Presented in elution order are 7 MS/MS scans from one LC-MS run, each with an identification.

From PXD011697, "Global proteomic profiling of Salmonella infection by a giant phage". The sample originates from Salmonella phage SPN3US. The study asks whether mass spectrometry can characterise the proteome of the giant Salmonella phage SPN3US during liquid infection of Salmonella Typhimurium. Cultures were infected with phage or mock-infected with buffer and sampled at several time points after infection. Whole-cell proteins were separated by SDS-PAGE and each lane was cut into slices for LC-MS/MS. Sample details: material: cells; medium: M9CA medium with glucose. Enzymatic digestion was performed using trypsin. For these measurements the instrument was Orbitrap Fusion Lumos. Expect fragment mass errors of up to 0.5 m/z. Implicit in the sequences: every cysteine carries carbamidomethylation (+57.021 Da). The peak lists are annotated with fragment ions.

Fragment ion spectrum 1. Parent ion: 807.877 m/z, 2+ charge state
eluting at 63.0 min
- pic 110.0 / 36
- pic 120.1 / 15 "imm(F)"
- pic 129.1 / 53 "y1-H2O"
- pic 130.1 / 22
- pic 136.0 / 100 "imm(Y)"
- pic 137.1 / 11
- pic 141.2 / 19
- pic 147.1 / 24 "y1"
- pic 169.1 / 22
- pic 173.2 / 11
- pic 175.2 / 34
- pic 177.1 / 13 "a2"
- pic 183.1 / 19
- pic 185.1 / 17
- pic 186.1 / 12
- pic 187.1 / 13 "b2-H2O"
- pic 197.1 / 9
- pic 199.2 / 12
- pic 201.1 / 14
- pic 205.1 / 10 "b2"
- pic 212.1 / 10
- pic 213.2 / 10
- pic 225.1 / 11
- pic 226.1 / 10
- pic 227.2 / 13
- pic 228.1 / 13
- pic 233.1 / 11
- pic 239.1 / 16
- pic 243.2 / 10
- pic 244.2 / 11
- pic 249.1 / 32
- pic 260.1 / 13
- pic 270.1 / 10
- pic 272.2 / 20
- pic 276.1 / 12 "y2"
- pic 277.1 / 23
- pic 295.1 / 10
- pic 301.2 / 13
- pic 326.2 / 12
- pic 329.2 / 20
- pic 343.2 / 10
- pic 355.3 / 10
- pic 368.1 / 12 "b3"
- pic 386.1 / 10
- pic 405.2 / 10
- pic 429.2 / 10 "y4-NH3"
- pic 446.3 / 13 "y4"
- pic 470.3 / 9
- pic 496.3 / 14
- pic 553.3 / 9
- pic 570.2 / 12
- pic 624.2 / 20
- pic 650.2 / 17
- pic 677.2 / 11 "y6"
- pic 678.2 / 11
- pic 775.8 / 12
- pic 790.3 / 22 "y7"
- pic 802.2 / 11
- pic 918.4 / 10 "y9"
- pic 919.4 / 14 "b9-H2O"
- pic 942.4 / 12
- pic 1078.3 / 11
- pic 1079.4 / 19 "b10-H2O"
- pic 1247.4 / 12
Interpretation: GFYPACGALCAGIEK as its M+1 isotope
Confidence: very likely, 90%
Modifications: only the fixed ones; Backbone bonds with an ion: 8 of 14

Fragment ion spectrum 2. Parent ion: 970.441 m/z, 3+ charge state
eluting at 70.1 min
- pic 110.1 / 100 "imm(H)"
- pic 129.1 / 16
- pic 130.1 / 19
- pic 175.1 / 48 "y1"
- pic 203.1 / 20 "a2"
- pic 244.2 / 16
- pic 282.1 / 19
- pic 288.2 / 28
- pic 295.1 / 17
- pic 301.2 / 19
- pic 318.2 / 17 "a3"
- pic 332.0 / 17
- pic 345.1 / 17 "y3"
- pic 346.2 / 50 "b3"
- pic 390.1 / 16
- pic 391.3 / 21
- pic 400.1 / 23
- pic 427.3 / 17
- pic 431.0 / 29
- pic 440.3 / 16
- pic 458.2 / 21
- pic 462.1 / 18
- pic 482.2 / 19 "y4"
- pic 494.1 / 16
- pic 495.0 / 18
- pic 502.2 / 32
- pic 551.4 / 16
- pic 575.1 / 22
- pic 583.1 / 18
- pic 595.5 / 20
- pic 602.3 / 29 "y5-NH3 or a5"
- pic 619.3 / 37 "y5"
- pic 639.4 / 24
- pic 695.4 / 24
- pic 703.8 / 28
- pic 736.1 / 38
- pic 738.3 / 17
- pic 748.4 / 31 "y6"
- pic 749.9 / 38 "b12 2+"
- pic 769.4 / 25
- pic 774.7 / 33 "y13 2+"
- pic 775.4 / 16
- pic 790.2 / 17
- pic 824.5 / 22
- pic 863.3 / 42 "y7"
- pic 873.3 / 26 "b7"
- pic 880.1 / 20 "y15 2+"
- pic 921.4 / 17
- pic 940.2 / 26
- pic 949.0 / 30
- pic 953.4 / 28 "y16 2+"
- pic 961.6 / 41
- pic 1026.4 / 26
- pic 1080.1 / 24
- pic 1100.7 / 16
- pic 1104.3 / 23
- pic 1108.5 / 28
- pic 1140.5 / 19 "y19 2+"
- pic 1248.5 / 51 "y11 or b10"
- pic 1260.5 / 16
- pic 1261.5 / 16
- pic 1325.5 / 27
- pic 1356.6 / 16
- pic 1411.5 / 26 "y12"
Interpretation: MVDFHGWMM(+15.99)PLHYGSQLDEHHAVR
Confidence: very likely, 85%
Runners-up: MVDFHGWM(+15.99)MPLHYGSQLDEHHAVR (long shot, 15%)
Positional isomers that this scan does not fully resolve.
Modifications: oxidation on M9; Backbone bonds with an ion: 13 of 23; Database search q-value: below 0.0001

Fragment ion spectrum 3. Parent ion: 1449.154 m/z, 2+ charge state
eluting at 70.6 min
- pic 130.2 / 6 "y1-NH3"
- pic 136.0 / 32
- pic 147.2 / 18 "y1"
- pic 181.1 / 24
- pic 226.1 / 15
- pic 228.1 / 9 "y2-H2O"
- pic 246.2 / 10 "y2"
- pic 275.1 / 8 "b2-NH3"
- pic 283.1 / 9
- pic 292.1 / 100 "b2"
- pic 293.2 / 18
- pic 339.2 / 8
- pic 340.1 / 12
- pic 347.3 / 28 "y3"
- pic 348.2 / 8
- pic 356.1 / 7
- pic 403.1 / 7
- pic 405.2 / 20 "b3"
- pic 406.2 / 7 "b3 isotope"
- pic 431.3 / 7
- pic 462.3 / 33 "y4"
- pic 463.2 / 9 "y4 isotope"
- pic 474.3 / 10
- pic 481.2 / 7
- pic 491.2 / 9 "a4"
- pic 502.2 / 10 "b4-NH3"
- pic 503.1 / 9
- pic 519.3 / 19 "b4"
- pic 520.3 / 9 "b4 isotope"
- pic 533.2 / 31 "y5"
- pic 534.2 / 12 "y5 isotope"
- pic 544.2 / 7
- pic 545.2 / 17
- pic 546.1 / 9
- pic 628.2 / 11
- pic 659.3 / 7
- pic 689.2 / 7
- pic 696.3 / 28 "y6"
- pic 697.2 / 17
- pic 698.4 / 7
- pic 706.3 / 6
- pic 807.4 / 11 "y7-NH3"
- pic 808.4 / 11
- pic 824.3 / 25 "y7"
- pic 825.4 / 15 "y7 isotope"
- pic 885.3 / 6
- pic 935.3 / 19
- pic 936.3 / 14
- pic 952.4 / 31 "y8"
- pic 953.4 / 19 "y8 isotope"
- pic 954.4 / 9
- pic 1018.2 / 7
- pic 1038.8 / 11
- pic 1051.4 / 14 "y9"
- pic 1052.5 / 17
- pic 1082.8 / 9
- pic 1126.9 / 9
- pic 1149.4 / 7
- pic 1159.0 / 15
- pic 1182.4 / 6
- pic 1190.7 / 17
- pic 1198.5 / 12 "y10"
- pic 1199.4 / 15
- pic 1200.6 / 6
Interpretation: YQINPQGM(+15.99)DTSSM(+15.99)DVFVQQYADTVK
Confidence: near certain, 99%
Modifications: oxidation on M8 and oxidation on M13; Backbone bonds with an ion: 13 of 24; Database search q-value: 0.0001

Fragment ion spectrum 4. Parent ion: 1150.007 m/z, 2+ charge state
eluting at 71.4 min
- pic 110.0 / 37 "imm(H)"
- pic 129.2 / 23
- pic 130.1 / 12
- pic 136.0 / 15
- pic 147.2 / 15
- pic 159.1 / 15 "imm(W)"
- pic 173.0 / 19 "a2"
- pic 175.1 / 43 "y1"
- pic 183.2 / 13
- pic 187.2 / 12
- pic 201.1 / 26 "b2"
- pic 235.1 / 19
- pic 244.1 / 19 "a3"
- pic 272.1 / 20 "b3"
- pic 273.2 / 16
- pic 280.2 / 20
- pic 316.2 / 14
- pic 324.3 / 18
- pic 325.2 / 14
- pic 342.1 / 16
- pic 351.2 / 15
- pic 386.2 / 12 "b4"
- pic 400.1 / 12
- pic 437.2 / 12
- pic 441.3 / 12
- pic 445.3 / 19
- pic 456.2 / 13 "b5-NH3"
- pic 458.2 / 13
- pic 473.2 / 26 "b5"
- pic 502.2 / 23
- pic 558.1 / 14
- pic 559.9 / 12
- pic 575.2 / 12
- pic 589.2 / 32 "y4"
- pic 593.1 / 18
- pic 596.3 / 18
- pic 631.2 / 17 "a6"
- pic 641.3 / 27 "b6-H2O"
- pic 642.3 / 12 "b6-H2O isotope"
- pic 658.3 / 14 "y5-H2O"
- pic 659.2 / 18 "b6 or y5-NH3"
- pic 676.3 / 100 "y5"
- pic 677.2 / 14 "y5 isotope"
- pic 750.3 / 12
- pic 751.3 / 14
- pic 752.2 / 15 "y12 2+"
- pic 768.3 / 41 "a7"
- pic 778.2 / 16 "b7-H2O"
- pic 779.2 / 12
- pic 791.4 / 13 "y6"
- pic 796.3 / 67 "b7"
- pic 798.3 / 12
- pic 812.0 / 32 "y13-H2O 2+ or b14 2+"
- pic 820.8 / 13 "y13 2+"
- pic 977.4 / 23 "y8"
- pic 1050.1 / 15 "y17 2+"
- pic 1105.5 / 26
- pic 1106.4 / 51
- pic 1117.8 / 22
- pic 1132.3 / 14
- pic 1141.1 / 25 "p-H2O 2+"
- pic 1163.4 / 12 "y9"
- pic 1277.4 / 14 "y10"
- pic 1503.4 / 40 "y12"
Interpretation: TVANSWHPENWGEDSPWMR
Confidence: near certain, 99%
Modifications: none; Backbone bonds with an ion: 13 of 18; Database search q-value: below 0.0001

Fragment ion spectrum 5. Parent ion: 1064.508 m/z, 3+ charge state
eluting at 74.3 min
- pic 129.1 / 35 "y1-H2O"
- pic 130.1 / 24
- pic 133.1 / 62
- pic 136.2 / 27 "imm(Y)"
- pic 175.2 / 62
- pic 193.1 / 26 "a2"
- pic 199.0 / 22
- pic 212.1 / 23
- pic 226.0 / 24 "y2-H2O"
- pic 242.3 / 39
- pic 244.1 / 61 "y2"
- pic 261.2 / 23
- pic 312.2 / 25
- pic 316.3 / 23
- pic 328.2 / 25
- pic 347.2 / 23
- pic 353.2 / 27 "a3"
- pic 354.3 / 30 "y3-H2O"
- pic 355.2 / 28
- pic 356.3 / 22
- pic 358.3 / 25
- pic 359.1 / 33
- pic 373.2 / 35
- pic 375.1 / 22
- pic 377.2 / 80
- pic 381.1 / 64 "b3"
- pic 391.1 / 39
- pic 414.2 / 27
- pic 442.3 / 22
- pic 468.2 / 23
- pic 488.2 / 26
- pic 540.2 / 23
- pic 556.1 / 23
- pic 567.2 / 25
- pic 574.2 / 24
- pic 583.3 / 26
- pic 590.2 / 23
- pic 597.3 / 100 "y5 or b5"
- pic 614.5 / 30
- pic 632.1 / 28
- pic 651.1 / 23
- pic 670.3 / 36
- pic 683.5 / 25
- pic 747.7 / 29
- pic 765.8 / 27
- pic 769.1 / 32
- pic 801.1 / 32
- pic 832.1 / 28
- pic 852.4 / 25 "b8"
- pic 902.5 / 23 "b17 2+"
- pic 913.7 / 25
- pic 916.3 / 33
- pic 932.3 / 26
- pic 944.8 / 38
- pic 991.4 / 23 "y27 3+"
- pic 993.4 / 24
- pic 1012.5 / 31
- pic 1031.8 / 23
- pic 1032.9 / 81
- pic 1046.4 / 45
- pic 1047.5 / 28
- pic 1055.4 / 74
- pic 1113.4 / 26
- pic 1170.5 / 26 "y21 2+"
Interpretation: GYCTDPASGELDVNNPLIQNDLAHPQQPK
Confidence: very likely, 90%
Modifications: only the fixed ones; Backbone bonds with an ion: 5 of 28; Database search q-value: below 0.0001

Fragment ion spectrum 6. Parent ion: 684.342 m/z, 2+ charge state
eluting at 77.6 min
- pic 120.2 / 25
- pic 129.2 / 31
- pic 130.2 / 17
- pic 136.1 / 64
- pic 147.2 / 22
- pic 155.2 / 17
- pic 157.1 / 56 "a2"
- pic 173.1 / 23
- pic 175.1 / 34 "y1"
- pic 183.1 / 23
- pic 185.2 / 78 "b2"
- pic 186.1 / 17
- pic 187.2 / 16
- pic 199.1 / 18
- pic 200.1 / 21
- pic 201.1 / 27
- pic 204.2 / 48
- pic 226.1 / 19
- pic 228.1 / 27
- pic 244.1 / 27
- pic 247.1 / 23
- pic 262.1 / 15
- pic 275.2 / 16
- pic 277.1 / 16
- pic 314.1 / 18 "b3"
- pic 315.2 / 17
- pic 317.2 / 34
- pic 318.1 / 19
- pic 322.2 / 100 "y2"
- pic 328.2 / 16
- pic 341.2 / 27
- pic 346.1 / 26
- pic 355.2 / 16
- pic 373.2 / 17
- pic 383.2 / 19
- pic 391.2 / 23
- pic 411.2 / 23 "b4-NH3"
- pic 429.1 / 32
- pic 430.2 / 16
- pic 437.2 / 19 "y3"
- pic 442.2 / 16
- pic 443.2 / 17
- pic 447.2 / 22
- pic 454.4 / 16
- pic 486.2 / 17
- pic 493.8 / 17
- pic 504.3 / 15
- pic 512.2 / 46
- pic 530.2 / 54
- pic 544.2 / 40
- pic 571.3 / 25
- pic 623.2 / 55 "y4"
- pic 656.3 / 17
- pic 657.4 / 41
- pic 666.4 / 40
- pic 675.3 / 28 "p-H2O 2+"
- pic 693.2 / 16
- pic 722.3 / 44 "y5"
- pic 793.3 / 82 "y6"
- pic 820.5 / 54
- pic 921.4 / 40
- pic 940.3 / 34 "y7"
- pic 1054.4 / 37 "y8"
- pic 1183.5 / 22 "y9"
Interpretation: IAENFAVWDFR
Confidence: near certain, 99%
Modifications: none; Backbone bonds with an ion: 9 of 10; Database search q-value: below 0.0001

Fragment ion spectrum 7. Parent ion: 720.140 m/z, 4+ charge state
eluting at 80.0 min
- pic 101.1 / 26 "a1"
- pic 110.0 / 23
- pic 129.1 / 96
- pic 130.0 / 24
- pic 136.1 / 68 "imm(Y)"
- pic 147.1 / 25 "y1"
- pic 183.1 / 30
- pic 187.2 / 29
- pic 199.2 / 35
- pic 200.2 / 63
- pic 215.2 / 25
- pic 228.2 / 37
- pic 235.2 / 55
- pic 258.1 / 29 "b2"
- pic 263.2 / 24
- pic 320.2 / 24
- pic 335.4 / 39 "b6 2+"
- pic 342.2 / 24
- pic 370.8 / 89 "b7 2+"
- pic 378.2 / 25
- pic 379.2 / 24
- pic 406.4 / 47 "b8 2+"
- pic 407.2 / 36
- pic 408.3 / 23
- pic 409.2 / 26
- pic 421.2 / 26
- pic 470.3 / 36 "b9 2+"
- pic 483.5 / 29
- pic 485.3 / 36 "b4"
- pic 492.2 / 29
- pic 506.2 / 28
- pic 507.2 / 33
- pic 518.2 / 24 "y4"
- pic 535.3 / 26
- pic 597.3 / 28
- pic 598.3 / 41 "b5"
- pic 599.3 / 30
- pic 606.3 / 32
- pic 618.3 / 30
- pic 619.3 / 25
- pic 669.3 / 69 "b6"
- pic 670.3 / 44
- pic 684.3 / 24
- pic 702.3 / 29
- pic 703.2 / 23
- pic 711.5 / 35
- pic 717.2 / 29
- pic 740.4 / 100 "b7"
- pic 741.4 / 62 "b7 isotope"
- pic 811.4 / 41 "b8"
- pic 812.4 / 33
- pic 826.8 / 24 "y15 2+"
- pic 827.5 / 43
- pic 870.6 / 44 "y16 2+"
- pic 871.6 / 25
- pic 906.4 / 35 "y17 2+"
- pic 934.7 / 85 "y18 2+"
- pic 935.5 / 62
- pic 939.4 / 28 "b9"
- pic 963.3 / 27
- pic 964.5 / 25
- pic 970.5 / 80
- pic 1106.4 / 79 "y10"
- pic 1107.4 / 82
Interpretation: KENIIAAAQAGASGYVVKPFTAATLEEK
Confidence: near certain, 99%
Modifications: none; Backbone bonds with an ion: 14 of 27; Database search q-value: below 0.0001